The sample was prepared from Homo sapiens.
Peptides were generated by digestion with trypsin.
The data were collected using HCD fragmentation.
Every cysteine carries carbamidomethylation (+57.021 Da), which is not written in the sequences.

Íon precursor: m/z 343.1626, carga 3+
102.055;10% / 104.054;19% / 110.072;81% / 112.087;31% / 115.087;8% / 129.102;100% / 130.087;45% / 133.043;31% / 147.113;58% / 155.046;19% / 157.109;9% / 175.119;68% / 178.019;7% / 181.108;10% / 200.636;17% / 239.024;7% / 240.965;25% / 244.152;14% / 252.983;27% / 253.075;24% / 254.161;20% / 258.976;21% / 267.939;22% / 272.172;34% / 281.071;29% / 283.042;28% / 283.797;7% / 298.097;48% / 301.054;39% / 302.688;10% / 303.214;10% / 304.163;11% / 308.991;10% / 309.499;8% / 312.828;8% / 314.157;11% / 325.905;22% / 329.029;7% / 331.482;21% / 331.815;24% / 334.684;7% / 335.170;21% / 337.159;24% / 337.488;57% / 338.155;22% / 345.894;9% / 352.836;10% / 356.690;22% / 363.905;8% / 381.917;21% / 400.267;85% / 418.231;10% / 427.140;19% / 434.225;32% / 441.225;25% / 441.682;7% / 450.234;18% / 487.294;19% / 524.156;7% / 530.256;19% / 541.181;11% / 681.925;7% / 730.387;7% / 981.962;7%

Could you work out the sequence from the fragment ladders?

A precursor at m/z 343.1626 with charge 3+ means a neutral mass of 1026.466 Da.

With water plus a proton (19.018) as the starting point, the y ladder from the C-terminus reads:
y1 147.113: +128.095 = K
y2 303.214: +156.101 = R
y3 400.267: +97.053 = P
y4 487.294: +87.027 = S
y6 730.387: +243.093 = perhaps D + Q, or E + N, or G + W (order unknown)
Remaining mass between the last y ion and MH+: 297.09 = perhaps C(+57.02) + H (order unknown)

b series from the N-terminal end, starting value H+ (1.007):
b2 298.097: +297.090 = perhaps C(+57.02) + H (order unknown)
b3 427.140: +129.043 = E
b4 541.181: +114.041 = N

What the steps support is (297.090 Da)ENSPRK; they leave the rest open.

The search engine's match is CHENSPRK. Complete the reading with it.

C(+57.02)H accounts for the 297.090 gap (calc. 297.090).
Total: 1026.467 Da calculated, 1026.466 Da from the precursor.

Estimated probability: 99%
Fragment matches: {"y1": 147.113, "y2": 303.214, "y3": 400.267, "y3^2+": 200.636, "y4": 487.294, "y4^2+": 244.152, "y6": 730.387, "y7^2+": 434.225, "b2": 298.097, "b3": 427.140, "b4": 541.181, "y1-H2O": 129.102, "y1-NH3": 130.087, "y6-H2O^2+": 356.690, "b4-NH3": 524.156, "a1": 133.043, "prec-H2O^3+": 337.159, "prec-NH3^3+": 337.488, "immonium E": 102.055, "immonium H": 110.072, "immonium R-NH3": 112.087}